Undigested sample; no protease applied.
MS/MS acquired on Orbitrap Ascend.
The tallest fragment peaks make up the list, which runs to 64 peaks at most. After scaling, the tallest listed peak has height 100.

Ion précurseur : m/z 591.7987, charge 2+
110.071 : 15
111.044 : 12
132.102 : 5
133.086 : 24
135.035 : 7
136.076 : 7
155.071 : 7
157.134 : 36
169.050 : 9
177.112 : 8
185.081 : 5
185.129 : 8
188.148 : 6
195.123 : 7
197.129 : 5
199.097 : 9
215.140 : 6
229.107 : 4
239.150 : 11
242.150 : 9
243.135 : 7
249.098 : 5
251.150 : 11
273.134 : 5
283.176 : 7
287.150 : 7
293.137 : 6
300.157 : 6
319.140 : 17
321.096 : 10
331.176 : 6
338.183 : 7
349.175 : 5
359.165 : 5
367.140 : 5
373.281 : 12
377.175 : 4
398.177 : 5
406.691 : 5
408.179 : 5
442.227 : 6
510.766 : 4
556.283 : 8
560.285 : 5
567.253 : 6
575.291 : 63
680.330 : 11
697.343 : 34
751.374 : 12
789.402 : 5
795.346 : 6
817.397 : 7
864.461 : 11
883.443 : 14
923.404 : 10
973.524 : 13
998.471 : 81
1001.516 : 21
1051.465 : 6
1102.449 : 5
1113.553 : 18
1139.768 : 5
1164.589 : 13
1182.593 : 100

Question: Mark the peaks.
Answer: 110.071 [immonium H] | 136.076 [immonium Y] | 157.134 [a2] | 185.129 [b2] | 300.157 [b3] | 319.140 [y2] | 349.175 [y5++] | 442.227 [y7++] | 556.283 [y9++] | 560.285 [y4] | 697.343 [y5] | 751.374 [b7] | 864.461 [b8] | 883.443 [y7] | 973.524 [a9] | 998.471 [y8] | 1001.516 [b9] | 1182.593 [prec]

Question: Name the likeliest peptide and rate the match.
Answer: AIDSVHQLHY - confident, 99%

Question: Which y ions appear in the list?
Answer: y2, y4, y5, y7, y8 and y9.

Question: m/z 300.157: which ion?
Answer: For m/z 300.157, the assignment is b3: the first 3 residues (AID), charge 1+.

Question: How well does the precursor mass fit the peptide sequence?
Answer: Against the calculated m/z of 591.7987, the error is -0.1 ppm.